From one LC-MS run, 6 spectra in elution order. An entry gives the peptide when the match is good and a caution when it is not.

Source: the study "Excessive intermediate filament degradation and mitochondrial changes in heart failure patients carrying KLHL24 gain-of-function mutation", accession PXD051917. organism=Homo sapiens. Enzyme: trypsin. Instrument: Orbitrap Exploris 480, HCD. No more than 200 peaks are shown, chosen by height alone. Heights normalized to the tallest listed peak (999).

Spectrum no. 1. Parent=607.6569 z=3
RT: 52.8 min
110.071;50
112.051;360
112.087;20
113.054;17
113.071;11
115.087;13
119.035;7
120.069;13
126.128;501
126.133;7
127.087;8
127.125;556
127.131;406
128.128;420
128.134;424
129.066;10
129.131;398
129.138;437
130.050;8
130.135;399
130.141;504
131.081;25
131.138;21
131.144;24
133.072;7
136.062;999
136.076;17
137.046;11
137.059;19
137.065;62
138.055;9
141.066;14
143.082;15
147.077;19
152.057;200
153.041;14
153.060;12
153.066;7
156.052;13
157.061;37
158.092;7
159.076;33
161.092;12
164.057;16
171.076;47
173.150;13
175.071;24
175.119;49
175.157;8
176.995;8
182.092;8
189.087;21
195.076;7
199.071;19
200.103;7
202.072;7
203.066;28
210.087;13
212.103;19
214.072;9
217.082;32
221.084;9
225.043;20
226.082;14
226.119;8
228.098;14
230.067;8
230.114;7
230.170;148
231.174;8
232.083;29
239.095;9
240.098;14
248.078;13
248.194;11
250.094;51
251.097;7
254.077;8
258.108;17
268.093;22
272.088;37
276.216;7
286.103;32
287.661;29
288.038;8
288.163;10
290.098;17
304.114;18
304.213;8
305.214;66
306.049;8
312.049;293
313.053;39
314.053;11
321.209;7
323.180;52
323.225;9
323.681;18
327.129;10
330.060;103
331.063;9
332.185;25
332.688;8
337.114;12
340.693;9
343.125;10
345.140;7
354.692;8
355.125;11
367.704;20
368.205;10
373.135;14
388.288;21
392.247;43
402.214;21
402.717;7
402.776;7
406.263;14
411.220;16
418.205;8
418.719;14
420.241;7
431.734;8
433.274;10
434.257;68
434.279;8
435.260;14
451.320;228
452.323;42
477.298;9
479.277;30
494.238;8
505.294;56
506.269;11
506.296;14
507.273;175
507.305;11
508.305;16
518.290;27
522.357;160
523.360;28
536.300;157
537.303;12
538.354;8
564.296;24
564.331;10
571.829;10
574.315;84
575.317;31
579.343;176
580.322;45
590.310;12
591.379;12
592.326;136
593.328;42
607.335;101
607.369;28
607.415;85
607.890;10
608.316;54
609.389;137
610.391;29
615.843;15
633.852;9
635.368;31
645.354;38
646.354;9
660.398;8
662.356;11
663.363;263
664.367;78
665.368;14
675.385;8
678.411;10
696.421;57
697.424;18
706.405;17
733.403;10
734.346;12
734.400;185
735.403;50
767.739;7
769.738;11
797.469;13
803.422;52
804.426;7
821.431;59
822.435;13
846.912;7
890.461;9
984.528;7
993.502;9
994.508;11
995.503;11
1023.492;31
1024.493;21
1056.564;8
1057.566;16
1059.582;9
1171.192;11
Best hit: (tmtpro)-EASAASSDTSSAK(tmtpro) isolated at M+1
Assignment confidence: 99%
Marked peaks:
tag reporter	126.128
tag reporter	126.133
tag reporter	127.125
tag reporter	127.131
tag reporter	128.128
tag reporter	128.134
tag reporter	129.131
tag reporter	129.138
tag reporter	130.135
tag reporter	130.141
tag reporter	131.138
tag reporter	131.144
int ASA-18	212.103
int ASA	230.114
int SSD-18	272.088
int SDT-18	286.103
int SSD	290.098
int SDT	304.114
cleaved tag	305.214
a1	406.263
b1	434.257
b1 iso1	435.260
y1	451.320
y1 iso1	452.323
a2	477.298
b2	505.294
b2 iso1	506.296
y2	522.357
y2 iso1	523.360
a3	564.331
b3-18	574.315
b3-18 iso1	575.317
y3-18	591.379
b3	592.326
b3 iso1	593.328
y3	609.389
y3 iso1	610.391
a4	635.368
b4-18	645.354
b4-18 iso1	646.354
b4	663.363
b4 iso1	664.367
b4 iso2	665.368
y4-18	678.411
y4	696.421
y4 iso1	697.424
a5	706.405
b5	734.400
b5 iso1	735.403
y5	797.469
b6-18	803.422
b6-18 iso1	804.426
b6	821.431
b6 iso1	822.435
b7-18	890.461
a8	995.503
b8	1023.492
b8 iso1	1024.493

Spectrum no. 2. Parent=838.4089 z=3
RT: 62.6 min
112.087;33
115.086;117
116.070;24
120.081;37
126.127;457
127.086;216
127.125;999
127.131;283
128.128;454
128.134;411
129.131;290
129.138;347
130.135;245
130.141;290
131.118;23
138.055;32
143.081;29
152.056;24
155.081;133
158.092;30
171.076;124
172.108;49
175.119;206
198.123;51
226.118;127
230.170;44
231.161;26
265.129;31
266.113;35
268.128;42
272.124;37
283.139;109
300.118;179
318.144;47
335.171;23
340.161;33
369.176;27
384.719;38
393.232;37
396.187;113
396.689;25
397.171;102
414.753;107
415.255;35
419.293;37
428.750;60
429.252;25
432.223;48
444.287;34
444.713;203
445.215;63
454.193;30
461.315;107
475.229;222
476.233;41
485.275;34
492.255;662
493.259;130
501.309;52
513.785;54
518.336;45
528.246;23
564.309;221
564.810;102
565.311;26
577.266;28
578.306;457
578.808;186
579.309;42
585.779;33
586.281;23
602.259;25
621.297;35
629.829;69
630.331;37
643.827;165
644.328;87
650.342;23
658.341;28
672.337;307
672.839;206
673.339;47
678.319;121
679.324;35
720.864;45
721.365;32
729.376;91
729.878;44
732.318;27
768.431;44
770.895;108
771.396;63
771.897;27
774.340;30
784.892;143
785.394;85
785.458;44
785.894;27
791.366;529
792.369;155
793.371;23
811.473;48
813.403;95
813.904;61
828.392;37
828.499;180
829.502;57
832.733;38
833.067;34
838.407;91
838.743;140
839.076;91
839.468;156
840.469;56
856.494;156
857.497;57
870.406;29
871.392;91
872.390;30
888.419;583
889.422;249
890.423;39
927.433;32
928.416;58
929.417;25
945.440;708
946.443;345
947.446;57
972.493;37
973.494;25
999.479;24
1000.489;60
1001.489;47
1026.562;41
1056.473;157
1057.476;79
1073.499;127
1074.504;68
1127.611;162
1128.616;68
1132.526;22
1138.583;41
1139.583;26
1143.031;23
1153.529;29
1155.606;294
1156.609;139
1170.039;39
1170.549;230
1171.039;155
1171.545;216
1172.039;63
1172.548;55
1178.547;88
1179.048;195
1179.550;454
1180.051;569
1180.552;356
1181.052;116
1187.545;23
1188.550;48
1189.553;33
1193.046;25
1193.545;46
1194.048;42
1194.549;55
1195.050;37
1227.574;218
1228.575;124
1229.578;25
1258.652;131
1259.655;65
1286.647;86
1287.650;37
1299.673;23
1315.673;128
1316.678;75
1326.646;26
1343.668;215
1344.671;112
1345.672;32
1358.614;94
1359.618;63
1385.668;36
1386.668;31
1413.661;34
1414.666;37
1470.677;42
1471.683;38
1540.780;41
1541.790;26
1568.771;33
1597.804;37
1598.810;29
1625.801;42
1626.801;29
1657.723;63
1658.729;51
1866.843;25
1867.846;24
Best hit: (tmtpro)-RGPP(ox)GAP(ox)GEMGPQGPP(ox)GEP(ox)GFR
Assignment confidence: 70%
Other contenders: other (confidence 30%)
Marked peaks:
imm. R-17	112.087
imm. F	120.081
tag reporter	126.127
int GP-28	127.086
tag reporter	127.125
tag reporter	127.131
tag reporter	128.128
tag reporter	128.134
tag reporter	129.131
tag reporter	129.138
tag reporter	130.135
tag reporter	130.141
int P(ox)G-28	143.081
int GP	155.081
y1-17	158.092
int P(ox)G	171.076
y1	175.119
int PQ-28	198.123
int PQ	226.118
b1^2	231.161
int GPP(ox)	268.128
int GPQ	283.139
int P(ox)GE	300.118
int P(ox)GF	318.144
int GPQG	340.161
b5-17^2	384.719
b5^2	393.232
y7^2	396.187
y7^2 iso1	396.689
int PP(ox)GE	397.171
b6^2	428.750
b6^2 iso1	429.252
y8^2	444.713
y8^2 iso1	445.215
b1	461.315
y4-17	475.229
y4-17 iso1	476.233
b7^2	485.275
y4	492.255
y4 iso1	493.259
b2-17	501.309
b8^2	513.785
b2	518.336
y10-18^2	528.246
y11-17^2	577.266
b9^2	578.306
b9^2 iso1	578.808
b9^2 iso2	579.309
y11^2	585.779
y11^2 iso1	586.281
y5	621.297
b10^2	643.827
b10^2 iso1	644.328
b11^2	672.337
b11^2 iso1	672.839
b11^2 iso2	673.339
y6	678.319
y6 iso1	679.324
b12^2	720.864
b12^2 iso1	721.365
b5-17	768.431
y7-17	774.340
b13^2	784.892
b13^2 iso1	785.394
b5	785.458
b13^2 iso2	785.894
y7	791.366
y7 iso1	792.369
y7 iso2	793.371
b14^2	813.403
b14^2 iso1	813.904
a6	828.499
a6 iso1	829.502
precursor-17^3	832.733
precursor-17^3 iso1	833.067
precursor^3	838.407
precursor^3 iso1	838.743
precursor^3 iso2	839.076
b6	856.494
b6 iso1	857.497
y8-18	870.406
y8-17	871.392
y8-17 iso1	872.390
y8	888.419
y8 iso1	889.422
y8 iso2	890.423
y9-18	927.433
y9-17	928.416
y9-17 iso1	929.417
y9	945.440
y9 iso1	946.443
y9 iso2	947.446
b8	1026.562
y10-17	1056.473
y10-17 iso1	1057.476
y10	1073.499
y10 iso1	1074.504
a9	1127.611
a9 iso1	1128.616
b9-17	1138.583
b9-17 iso1	1139.583
y11-17	1153.529
b9	1155.606
b9 iso1	1156.609
y11	1170.549
y11 iso1	1171.545
y11 iso2	1172.548
y12	1227.574
y12 iso1	1228.575
y12 iso2	1229.578
a10	1258.652
a10 iso1	1259.655
b10	1286.647
b10 iso1	1287.650
a11	1315.673
a11 iso1	1316.678
b11-17	1326.646
b11	1343.668
b11 iso1	1344.671
b11 iso2	1345.672
y13	1358.614
y13 iso1	1359.618
a13	1540.780
a13 iso1	1541.790
b13	1568.771
a14	1597.804
a14 iso1	1598.810
b14	1625.801
b14 iso1	1626.801
y16	1657.723
y16 iso1	1658.729

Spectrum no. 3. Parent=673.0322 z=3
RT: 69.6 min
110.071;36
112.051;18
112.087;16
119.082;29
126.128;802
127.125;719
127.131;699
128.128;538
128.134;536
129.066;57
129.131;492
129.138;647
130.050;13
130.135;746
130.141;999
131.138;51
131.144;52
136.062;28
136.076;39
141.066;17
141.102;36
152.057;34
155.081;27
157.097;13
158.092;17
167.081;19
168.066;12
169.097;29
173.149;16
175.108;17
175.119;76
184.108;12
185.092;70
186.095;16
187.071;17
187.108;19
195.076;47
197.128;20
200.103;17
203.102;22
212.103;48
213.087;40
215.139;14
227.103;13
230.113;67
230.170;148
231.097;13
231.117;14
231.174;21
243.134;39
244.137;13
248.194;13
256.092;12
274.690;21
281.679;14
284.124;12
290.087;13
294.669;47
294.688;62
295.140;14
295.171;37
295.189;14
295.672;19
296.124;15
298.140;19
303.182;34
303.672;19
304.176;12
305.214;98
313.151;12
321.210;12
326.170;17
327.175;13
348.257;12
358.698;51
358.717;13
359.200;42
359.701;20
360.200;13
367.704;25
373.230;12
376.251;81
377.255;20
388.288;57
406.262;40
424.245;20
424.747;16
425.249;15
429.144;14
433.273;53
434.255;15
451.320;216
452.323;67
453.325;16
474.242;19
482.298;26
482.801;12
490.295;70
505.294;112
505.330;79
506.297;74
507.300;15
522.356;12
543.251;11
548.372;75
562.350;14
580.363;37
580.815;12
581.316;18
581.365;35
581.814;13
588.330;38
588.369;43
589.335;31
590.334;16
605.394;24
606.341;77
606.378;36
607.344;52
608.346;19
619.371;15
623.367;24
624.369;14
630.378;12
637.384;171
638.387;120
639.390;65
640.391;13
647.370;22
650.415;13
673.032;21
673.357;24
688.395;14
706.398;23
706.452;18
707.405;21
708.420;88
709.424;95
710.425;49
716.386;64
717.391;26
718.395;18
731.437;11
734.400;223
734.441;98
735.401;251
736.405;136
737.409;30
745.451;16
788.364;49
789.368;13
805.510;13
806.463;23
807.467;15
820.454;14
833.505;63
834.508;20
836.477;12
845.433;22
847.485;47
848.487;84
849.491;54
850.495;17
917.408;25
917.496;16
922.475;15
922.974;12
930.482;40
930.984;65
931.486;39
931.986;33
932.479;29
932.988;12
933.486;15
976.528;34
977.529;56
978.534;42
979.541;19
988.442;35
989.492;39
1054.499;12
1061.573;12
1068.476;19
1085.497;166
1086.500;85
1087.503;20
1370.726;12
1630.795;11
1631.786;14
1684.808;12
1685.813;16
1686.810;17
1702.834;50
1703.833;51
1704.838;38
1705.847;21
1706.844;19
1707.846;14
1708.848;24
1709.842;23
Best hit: (tmtpro)-AETQLETTQ(deam)AGEK(tmtpro) isolated at M+2
Assignment confidence: 85%
Other contenders: other (confidence 15%)
Marked peaks:
tag reporter	126.128
tag reporter	127.125
tag reporter	127.131
tag reporter	128.128
tag reporter	128.134
tag reporter	129.131
tag reporter	129.138
tag reporter	130.135
tag reporter	130.141
tag reporter	131.138
tag reporter	131.144
y2-18^2	281.679
cleaved tag	305.214
a1	348.257
b1	376.251
b1 iso1	377.255
y1	451.320
y1 iso1	452.323
y1 iso2	453.325
b2	505.294
b2 iso1	506.297
b2 iso2	507.300
y2-18	562.350
y2	580.363
y2 iso1	581.365
b3-18	588.330
b3-18 iso1	589.335
b3-18 iso2	590.334
b3	606.341
b3 iso1	607.344
b3 iso2	608.346
y3-18	619.371
y3	637.384
y3 iso1	638.387
y3 iso2	639.390
y3 iso3	640.391
y4	708.420
y4 iso1	709.424
y4 iso2	710.425
b4-18	716.386
b4-18 iso1	717.391
b4-18 iso2	718.395
b4	734.400
b4 iso1	735.401
b4 iso2	736.405
b4 iso3	737.409
b5	847.485
b5 iso1	848.487
b5 iso2	849.491
b5 iso3	850.495
b6	976.528
b6 iso1	977.529
b6 iso2	978.534
b6 iso3	979.541

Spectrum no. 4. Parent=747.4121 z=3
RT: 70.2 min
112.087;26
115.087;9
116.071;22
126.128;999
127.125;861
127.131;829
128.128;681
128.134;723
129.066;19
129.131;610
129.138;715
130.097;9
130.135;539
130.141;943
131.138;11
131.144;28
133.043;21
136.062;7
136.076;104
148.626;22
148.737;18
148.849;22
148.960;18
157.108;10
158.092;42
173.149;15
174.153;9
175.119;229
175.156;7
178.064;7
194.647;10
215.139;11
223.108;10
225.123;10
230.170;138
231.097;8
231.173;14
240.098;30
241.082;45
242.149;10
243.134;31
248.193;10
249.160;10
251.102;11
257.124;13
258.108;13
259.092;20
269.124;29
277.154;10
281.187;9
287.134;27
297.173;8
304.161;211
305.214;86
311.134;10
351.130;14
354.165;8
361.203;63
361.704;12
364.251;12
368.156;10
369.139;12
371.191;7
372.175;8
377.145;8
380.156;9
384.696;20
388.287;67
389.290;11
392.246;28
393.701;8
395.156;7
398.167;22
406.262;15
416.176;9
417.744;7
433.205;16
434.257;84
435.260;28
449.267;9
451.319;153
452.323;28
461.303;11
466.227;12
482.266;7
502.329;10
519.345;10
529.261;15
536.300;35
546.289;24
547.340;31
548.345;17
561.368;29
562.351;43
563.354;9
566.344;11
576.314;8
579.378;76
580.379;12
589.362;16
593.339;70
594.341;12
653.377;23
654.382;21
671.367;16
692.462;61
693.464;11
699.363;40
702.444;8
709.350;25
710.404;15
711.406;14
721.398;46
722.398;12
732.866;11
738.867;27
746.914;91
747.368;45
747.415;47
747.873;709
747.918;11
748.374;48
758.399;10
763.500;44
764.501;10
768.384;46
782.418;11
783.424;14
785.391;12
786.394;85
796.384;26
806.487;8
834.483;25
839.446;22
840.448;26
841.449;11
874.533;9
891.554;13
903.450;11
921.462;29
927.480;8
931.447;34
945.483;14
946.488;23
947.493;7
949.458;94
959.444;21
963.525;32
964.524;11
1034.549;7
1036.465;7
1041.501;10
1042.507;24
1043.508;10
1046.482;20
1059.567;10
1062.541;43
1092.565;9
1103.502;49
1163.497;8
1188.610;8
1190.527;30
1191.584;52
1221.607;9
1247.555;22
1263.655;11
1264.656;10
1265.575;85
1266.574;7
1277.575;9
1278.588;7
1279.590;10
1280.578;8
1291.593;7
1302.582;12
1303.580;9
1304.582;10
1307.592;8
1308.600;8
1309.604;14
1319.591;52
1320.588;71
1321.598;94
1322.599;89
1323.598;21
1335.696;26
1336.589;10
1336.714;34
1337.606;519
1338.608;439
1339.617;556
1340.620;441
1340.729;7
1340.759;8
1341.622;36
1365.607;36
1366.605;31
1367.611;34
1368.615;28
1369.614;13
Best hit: C(cam)K(tmtpro)QLEEEQQALQK(tmtpro)
Assignment confidence: 90%
Marked peaks:
tag reporter	126.128
tag reporter	127.125
tag reporter	127.131
tag reporter	128.128
tag reporter	128.134
tag reporter	129.131
tag reporter	129.138
tag reporter	130.135
tag reporter	130.141
tag reporter	131.138
tag reporter	131.144
imm. C(cam)	133.043
b2^2	297.173
cleaved tag	305.214
b3^2	361.203
b3^2 iso1	361.704
b4^2	417.744
y1	451.319
y1 iso1	452.323
b5^2	482.266
y2-18	561.368
y2-17	562.351
y2-17 iso1	563.354
b2-17	576.314
y2	579.378
y2 iso1	580.379
b2	593.339
b2 iso1	594.341
y3	692.462
y3 iso1	693.464
b3	721.398
b3 iso1	722.398
precursor^3	747.415
y4	763.500
y4 iso1	764.501
a4	806.487
b4	834.483
y5-17	874.533
y5	891.554
b5	963.525
b5 iso1	964.524
b6	1092.565
b7	1221.607

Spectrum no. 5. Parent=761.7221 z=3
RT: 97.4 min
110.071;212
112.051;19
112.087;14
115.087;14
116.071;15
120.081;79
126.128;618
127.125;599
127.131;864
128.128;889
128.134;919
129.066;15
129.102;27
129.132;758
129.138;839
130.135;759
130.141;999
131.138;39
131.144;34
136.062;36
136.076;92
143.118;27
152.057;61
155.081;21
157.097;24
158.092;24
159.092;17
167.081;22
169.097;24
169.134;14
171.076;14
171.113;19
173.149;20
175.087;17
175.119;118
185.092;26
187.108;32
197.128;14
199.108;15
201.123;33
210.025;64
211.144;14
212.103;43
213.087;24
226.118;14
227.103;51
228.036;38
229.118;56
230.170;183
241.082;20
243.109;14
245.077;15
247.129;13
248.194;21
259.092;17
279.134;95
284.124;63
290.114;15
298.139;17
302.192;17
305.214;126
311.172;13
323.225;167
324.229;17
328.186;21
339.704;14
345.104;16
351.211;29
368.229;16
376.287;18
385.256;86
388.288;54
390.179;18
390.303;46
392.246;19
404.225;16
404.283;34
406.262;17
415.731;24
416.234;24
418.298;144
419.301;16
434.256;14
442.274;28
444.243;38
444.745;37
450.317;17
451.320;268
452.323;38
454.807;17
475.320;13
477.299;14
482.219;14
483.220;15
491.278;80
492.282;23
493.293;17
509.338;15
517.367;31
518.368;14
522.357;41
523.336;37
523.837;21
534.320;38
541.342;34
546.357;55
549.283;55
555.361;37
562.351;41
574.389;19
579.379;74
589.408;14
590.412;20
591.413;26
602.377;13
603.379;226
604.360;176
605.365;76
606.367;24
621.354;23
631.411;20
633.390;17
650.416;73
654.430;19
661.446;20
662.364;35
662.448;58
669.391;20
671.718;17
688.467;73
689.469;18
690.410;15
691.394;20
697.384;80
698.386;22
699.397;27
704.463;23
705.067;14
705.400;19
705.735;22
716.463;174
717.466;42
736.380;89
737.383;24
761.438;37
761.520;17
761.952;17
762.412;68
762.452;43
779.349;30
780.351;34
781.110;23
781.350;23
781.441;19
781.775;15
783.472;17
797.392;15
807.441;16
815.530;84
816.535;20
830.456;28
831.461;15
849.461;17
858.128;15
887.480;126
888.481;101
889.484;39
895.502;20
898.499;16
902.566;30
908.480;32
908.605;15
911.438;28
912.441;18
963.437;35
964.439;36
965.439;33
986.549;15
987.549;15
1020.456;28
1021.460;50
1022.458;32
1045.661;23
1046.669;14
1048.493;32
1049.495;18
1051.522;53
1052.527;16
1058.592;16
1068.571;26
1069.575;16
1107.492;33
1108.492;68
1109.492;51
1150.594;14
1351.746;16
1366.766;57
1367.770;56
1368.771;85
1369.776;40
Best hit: (tmtpro)-STQDLSDVSM(ox)DEVGIPLR isolated at M+1
Assignment confidence: 80%
Other contenders: other (confidence 20%)
Marked peaks:
imm. R-17	112.087
tag reporter	126.128
tag reporter	127.125
tag reporter	127.131
tag reporter	128.128
tag reporter	128.134
tag reporter	129.132
tag reporter	129.138
tag reporter	130.135
tag reporter	130.141
tag reporter	131.138
tag reporter	131.144
y1-17	158.092
y1	175.119
cleaved tag	305.214
y3-17	368.229
y3	385.256
b1	392.246
b2	493.293
y5	555.361
b3	621.354
y6	654.430
b4	736.380
b4 iso1	737.383
y7	783.472
b5	849.461
y8	898.499
b7	1051.522
b7 iso1	1052.527
y10-64	1068.571
y10-64 iso1	1069.575
b8	1150.594

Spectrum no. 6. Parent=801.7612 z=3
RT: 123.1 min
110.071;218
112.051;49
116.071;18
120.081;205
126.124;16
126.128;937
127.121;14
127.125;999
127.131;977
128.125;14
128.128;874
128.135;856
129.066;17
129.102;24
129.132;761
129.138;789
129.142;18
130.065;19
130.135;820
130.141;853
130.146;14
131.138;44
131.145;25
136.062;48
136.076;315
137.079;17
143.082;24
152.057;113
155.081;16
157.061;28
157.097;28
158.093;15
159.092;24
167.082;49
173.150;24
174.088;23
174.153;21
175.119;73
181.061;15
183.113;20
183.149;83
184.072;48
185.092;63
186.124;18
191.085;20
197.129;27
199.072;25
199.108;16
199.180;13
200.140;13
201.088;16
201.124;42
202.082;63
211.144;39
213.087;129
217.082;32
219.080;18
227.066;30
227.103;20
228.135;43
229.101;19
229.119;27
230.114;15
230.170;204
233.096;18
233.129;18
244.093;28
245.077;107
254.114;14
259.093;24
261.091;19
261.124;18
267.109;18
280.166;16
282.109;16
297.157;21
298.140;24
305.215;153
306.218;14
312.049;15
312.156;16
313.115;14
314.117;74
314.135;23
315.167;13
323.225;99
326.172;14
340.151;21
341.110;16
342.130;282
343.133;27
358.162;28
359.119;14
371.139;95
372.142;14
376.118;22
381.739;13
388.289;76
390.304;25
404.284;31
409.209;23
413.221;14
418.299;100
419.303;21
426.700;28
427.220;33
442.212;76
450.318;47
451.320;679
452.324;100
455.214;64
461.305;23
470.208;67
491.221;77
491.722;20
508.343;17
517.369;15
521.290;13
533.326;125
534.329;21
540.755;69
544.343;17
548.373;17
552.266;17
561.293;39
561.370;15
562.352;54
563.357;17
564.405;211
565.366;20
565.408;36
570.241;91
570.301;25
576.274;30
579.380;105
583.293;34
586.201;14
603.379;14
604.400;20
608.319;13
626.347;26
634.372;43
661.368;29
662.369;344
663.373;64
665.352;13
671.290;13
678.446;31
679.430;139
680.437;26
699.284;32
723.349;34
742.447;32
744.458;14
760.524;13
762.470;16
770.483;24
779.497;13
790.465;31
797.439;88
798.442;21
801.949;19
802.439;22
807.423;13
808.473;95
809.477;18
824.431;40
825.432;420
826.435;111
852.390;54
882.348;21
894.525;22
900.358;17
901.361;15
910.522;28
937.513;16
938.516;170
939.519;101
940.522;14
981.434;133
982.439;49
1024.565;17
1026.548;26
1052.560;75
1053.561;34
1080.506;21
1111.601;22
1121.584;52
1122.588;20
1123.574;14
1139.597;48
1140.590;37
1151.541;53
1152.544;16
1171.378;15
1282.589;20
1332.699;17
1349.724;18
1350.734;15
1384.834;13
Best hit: (tmtpro)-TDSDEEVAMLLDTVQK(tmtpro) isolated at M+1
Assignment confidence: 99%
Marked peaks:
tag reporter	126.124
tag reporter	126.128
tag reporter	127.121
tag reporter	127.125
tag reporter	127.131
tag reporter	128.125
tag reporter	128.128
tag reporter	128.135
tag reporter	129.132
tag reporter	129.138
tag reporter	129.142
tag reporter	130.135
tag reporter	130.141
tag reporter	130.146
tag reporter	131.138
tag reporter	131.145
cleaved tag	305.215
cleaved tag iso1	306.218
y4-17^2	381.739
y1	451.320
y1 iso1	452.324
b2	521.290
y2-18	561.370
y2-17	562.352
y2-17 iso1	563.357
y2	579.380
b3	608.319
y3	678.446
b4	723.349
y4-17	762.470
y4	779.497
b5	852.390
y5	894.525
b6	981.434
b6 iso1	982.439
b7	1080.506
b8	1151.541
b8 iso1	1152.544
b9	1282.589